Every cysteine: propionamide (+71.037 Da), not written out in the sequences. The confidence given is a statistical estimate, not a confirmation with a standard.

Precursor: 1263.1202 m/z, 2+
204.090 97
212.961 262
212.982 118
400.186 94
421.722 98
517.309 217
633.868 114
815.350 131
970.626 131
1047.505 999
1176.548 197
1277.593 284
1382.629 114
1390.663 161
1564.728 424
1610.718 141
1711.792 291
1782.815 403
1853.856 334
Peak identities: 517.309 = y(5) | 1047.505 = y(11) | 1176.548 = y(12) | 1277.593 = y(13) | 1390.663 = y(14) | 1564.728 = y(15) | 1711.792 = y(16) | 1782.815 = y(17) | 1853.856 = y(18)
Putative IDs: {"LASGETIAAFCLTEPSSGSDAASIR": "high"}
Mods: only the fixed ones
Formula: C106H173N29O40S
Theoretical neutral mass: 2524.2115 Da
Mass error: +5.7 ppm
Cleavages seen: 9 of 24
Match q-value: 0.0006
Protein's organism: Bos taurus

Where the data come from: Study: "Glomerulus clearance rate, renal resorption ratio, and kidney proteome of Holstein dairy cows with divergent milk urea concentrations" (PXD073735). The specimen is from Bos taurus. Sample details: strain: German Holstein; material: kidney cortex and medulla; medium: total mixed ration, 15% crude protein. Digest: trypsin. These spectra were measured on Q Exactive HF.